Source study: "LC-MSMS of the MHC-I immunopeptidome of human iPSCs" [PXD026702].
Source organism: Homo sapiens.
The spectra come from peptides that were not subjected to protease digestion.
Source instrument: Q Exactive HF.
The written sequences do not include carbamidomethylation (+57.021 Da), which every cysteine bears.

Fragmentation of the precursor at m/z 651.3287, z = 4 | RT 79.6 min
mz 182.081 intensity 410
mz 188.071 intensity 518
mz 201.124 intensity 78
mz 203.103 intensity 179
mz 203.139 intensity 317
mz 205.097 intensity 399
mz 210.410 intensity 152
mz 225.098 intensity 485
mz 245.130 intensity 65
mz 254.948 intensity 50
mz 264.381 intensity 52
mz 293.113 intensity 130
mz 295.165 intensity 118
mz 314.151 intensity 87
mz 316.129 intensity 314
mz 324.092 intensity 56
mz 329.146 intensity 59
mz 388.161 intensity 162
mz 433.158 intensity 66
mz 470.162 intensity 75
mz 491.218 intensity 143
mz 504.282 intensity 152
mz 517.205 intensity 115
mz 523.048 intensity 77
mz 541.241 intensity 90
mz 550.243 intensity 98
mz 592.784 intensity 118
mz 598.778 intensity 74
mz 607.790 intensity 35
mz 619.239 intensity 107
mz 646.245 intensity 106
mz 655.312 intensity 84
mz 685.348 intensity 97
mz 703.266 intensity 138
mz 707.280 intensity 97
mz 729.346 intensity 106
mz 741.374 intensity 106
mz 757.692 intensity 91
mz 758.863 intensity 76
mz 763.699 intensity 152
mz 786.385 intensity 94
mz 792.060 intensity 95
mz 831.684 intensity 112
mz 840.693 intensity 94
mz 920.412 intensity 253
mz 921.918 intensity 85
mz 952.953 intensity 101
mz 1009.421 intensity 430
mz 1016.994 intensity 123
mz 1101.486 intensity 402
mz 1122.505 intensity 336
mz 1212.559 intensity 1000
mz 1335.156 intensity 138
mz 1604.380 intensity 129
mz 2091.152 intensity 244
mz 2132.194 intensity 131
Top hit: SHYEEGPGKNLPFSVENKWSLLA
ID confidence: 90%
Modifications: none; Calculated monoisotopic mass: 2601.2864 Da; Share of listed intensity explained: 28%; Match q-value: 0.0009; Source protein: Cytochrome c oxidase subunit 7C, mitochondrial (COX7C, P15954); Location: 17-39; Species: Homo sapiens
Explained peaks:
mz 182.081 intensity 410 unassigned
mz 188.071 intensity 518 unassigned
mz 201.124 intensity 78 unassigned
mz 203.103 intensity 179 unassigned
mz 203.139 intensity 317 y(2)
mz 205.097 intensity 399 unassigned
mz 210.410 intensity 152 unassigned
mz 225.098 intensity 485 b(2)
mz 245.130 intensity 65 unassigned
mz 254.948 intensity 50 unassigned
mz 264.381 intensity 52 unassigned
mz 293.113 intensity 130 unassigned
mz 295.165 intensity 118 unassigned
mz 314.151 intensity 87 unassigned
mz 316.129 intensity 314 unassigned
mz 324.092 intensity 56 unassigned
mz 329.146 intensity 59 b(9)(3+)
mz 388.161 intensity 162 b(3)
mz 433.158 intensity 66 unassigned
mz 470.162 intensity 75 unassigned
mz 491.218 intensity 143 unassigned
mz 504.282 intensity 152 unassigned
mz 517.205 intensity 115 b(4)
mz 523.048 intensity 77 unassigned
mz 541.241 intensity 90 b(10)-H2O(2+)
mz 550.243 intensity 98 b(10)(2+)
mz 592.784 intensity 118 unassigned
mz 598.778 intensity 74 unassigned
mz 607.790 intensity 35 unassigned
mz 619.239 intensity 107 unassigned
mz 646.245 intensity 106 b(5)
mz 655.312 intensity 84 b(12)(2+)
mz 685.348 intensity 97 unassigned
mz 703.266 intensity 138 b(6)
mz 707.280 intensity 97 unassigned
mz 729.346 intensity 106 unassigned
mz 741.374 intensity 106 unassigned
mz 757.692 intensity 91 unassigned
mz 758.863 intensity 76 unassigned
mz 763.699 intensity 152 unassigned
mz 786.385 intensity 94 unassigned
mz 792.060 intensity 95 unassigned
mz 831.684 intensity 112 unassigned
mz 840.693 intensity 94 unassigned
mz 920.412 intensity 253 unassigned
mz 921.918 intensity 85 unassigned
mz 952.953 intensity 101 unassigned
mz 1009.421 intensity 430 unassigned
mz 1016.994 intensity 123 unassigned
mz 1101.486 intensity 402 unassigned
mz 1122.505 intensity 336 unassigned
mz 1212.559 intensity 1000 b(11)
mz 1335.156 intensity 138 unassigned
mz 1604.380 intensity 129 unassigned
mz 2091.152 intensity 244 unassigned
mz 2132.194 intensity 131 unassigned